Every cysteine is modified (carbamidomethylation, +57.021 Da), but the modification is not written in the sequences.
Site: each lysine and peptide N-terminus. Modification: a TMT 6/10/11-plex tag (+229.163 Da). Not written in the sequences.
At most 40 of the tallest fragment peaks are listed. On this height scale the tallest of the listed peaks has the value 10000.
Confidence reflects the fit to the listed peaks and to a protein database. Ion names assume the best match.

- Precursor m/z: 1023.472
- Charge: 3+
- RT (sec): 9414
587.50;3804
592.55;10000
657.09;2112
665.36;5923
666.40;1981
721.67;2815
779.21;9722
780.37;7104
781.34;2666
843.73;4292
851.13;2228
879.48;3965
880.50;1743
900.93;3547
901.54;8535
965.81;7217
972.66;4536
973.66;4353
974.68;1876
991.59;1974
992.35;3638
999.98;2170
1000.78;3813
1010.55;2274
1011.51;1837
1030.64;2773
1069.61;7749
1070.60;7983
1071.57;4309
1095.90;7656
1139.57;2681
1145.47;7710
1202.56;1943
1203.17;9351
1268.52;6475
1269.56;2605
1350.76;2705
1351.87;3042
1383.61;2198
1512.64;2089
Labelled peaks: 587.50 b1, 592.55 b6++, 657.09 b7++, 665.36 y5, 666.40 y5 iso1, 721.67 b8++, 779.21 b9++, 780.37 y6, 781.34 y6 iso1, 843.73 b10++, 879.48 y7, 880.50 y7 iso1, 900.93 b11++, 965.81 b12++, 1000.78 y16++, 1010.55 y8, 1011.51 y8 iso1, 1095.90 b14++, 1139.57 y9, 1145.47 b15++, 1202.56 b16++, 1268.52 y10, 1269.56 y10 iso1, 1383.61 y11, 1512.64 y12
Sequences that fit:
* KPVWVDEEDEDEEMVDMMNNR - 99%
Modified residues: only the fixed ones
Intensity explained: 62%
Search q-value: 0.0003
Source protein: U3 small nucleolar RNA-associated protein 18 homolog (UTP18, Q9Y5J1)
Protein positions: 139-159
Residues whose order the peaks leave open: P2-V5, M17-R21

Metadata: The sample comes from Homo sapiens. Enzyme used for proteolysis: trypsin. Instrument used: Orbitrap Fusion Lumos. Fragmentation used: CID. Expect fragment mass errors of up to 0.5 m/z.